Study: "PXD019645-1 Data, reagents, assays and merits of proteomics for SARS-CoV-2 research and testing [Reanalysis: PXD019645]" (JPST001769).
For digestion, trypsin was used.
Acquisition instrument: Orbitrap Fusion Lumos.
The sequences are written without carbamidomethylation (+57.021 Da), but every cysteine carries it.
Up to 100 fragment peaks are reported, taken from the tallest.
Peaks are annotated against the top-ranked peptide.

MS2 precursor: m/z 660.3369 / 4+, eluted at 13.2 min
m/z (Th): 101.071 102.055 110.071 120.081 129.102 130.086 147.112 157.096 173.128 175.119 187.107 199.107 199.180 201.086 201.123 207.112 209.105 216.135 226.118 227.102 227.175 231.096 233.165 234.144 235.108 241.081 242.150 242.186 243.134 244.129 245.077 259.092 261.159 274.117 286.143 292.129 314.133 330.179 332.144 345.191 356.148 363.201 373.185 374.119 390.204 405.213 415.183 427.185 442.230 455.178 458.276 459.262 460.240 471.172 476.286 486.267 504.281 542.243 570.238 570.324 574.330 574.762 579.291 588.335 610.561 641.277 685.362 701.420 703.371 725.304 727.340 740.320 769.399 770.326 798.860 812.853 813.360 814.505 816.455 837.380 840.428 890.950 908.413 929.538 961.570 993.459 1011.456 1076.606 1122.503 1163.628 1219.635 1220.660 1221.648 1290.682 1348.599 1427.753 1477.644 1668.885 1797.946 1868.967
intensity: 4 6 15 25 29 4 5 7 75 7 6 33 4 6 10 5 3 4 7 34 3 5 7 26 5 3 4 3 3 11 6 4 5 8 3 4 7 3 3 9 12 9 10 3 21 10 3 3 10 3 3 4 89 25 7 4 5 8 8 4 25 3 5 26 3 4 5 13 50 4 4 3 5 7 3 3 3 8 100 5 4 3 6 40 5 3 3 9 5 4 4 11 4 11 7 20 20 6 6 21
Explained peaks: 101.07 Q immonium; 102.06 E immonium; 110.07 H immonium; 120.08 F immonium; 129.10 y(1)-H2O; 130.09 y(1)-NH3; 147.11 y(1); 173.13 a(2); 201.12 b(2); 216.14 y(2)-H2O; 234.14 y(2); 314.13 internal PES; 374.12 internal EED; 390.20 internal EFL; 415.18 internal EDVA; 442.23 y(4)-H2O; 460.24 y(4); 471.17 internal PEED; 570.24 internal PEEDV; 570.32 y(5)-H2O; 588.34 y(5); 641.28 internal PEEDVA; 701.42 y(6); 769.40 y(13)-H2O^2; 814.51 y(7); 890.95 y(15)-NH3^2; 961.57 y(8); 1290.68 y(11); 1427.75 y(12); 1668.89 y(14); 1797.95 y(15); 1868.97 y(16)
Proposed peptides:
1) SLPEEDVAEIQHAEEFLIKPESK - firm
Modified residues: none
Monoisotopic mass: 2637.3174 Da
Bond coverage: 13 of 22
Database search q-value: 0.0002
Measured neutral mass: 2637.318 Da